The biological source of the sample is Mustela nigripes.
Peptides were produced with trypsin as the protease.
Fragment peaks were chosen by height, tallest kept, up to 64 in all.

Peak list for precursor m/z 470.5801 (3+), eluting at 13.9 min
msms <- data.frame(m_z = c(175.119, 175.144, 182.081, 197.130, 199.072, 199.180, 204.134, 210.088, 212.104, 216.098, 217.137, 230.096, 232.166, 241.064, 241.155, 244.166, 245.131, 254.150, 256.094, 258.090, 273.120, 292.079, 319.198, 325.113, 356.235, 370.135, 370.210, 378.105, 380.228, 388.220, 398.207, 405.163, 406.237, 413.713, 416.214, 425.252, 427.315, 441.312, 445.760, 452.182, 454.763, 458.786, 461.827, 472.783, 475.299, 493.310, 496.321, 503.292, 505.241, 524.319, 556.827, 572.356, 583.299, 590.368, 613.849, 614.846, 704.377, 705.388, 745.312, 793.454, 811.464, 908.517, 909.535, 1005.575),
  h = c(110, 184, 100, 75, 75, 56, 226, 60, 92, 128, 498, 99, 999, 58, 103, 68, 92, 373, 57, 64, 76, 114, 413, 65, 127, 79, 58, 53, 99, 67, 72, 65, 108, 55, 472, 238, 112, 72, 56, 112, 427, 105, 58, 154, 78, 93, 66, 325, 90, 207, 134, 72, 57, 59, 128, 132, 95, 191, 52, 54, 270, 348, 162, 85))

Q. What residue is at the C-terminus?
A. K, lysine.

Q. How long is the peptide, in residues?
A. It contains 13 residues.

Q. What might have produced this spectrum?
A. IMC(cam)PPPGKIPN(deam)GK 98%

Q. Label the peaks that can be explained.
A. 217.14 = a2; 416.21 = y4; 454.76 = y9(2+); 908.52 = y9; 503.29 = y10(2+); 811.46 = y8; 204.13 = y2; 406.24 = y8(2+); 380.23 = int(PPGK); 493.31 = int(PPGKI); 245.13 = b2; 1005.58 = y10; 405.16 = b3; 590.37 = int(PPPGKI); 583.30 = y11(2+)

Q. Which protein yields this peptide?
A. Membrane cofactor protein (CD46, A0A8U0SHP4, Mustela putorius), residues 170 to 182; it is shared, with other genes numbering 3.

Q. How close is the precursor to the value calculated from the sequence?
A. -1.6 ppm, based on a calculated m/z of 470.5808.

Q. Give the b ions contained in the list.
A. b2 and b3.